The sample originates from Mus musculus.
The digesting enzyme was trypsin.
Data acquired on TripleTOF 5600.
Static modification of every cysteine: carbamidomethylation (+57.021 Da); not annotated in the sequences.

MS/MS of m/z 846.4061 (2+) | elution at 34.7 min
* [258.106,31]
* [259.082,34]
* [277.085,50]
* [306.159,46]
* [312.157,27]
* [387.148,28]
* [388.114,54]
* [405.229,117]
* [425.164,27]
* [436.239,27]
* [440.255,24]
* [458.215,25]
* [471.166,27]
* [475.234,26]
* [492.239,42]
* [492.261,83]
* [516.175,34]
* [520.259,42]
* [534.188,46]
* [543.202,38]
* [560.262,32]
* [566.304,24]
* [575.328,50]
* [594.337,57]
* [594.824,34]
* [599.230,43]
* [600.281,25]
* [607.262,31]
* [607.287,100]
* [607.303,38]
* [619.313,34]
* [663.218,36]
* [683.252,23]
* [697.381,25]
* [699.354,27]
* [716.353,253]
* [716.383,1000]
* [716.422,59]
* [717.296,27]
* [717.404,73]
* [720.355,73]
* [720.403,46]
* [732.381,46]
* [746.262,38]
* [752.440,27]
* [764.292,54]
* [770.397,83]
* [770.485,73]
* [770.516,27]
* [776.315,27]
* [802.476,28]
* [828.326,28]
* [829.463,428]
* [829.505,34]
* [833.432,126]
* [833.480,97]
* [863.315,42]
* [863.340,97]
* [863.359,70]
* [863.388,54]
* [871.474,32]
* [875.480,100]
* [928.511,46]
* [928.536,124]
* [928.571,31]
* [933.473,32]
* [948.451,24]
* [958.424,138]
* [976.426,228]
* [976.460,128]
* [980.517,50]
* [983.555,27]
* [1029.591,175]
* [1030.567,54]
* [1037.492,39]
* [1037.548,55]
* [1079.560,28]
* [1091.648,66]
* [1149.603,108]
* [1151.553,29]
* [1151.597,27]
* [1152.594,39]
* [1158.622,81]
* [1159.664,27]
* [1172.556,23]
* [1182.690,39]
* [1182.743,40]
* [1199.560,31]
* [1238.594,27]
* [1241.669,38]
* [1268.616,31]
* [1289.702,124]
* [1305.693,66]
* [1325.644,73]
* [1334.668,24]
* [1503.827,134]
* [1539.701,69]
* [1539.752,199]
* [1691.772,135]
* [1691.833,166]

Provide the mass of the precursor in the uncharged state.
The calculation (m/z − 1.00728) × 2 returns 1690.798 Da.

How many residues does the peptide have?
Number of residues: 15.

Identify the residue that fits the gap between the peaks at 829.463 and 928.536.
Difference 99.073, in line with valine (V) (residue mass 99.068).

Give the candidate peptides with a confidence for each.
GAEEM[Oxidation]ETVIPVDVMR (99%)

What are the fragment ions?
b3 258.106
y2 306.159
internal-PVD 312.157
b4 387.148
y3 405.229
b5-H2O 516.175
y4 520.259
b5 534.188
b6-CH4SO 599.230
y5 619.313
b6 663.218
y6-NH3 699.354
y6 716.383
b7-H2O 746.262
b7 764.292
y7 829.463
b8 863.340
y8 928.536
b9-H2O 958.424
b9 976.426
y9 1029.591
y10 1158.622
b11 1172.556

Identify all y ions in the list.
y2, y3, y4, y5, y6, y7, y8, y9 and y10.

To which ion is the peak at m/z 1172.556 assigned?
Identity of m/z 1172.556: b11 - the first 11 residues (GAEEMETVIPV), charge 1+.

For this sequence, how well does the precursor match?
m/z (calc) = 846.4026; error = +4.2 ppm.

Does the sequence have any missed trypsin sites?
No, none.